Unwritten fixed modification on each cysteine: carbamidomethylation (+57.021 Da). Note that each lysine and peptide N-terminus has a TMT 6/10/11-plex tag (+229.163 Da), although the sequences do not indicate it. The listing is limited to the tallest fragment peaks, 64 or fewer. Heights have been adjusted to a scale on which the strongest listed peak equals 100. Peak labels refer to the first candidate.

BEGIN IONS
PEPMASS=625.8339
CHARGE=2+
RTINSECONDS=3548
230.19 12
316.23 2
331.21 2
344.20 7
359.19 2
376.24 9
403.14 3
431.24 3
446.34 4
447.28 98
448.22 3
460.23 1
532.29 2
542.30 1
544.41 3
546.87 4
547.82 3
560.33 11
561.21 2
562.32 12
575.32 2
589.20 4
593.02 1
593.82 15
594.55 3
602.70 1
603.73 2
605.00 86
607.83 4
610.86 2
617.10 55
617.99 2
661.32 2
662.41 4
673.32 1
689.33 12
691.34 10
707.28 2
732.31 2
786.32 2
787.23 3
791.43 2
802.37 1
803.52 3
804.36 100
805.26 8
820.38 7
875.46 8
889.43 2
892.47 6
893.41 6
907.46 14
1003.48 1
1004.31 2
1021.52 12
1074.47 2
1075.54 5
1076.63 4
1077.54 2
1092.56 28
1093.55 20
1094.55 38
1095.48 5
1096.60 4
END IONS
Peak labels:
376.24,y1+ +K
447.28,y2+ +A
562.32,y3+ +D
691.34,y4+ +E
820.38,y5+ +E
907.46,y6+ +S
344.20,b1+ +N
431.24,b2+ +S
560.33,b3+ +E
689.33,b4+ +E
804.36,b5+ +D
875.46,b6+ +A
359.19,y1-NH3+
544.41,y3-H2O+
542.30,b3-H2O+
786.32,b5-H2O+
787.23,b5-NH3+
316.23,a1+
532.29,a3+
617.10,parent-H2O++
448.22,y2+ isotope
561.21,b3+ isotope
805.26,b5+ isotope
Putative peptide: NSEEDAK (0.99)
Theoretical neutral mass: 1249.6556 Da
Matched intensity: 55%
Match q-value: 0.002
Precursor neutral mass: 1249.653 Da
Cleavage: one end was not made by the enzyme

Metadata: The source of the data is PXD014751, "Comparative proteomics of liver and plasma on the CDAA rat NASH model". The sample analysed here came from Rattus norvegicus. Conditions of this sample: strain: Han Wistar (RjHan:WI); time: 12 weeks on diet; diet: CDAA and CSAA animals mixed in one TMT plex. The proteins underwent trypsin digestion. These are CID spectra acquired on Orbitrap Fusion Lumos. The fragment scans are low resolution (about ±0.5 m/z).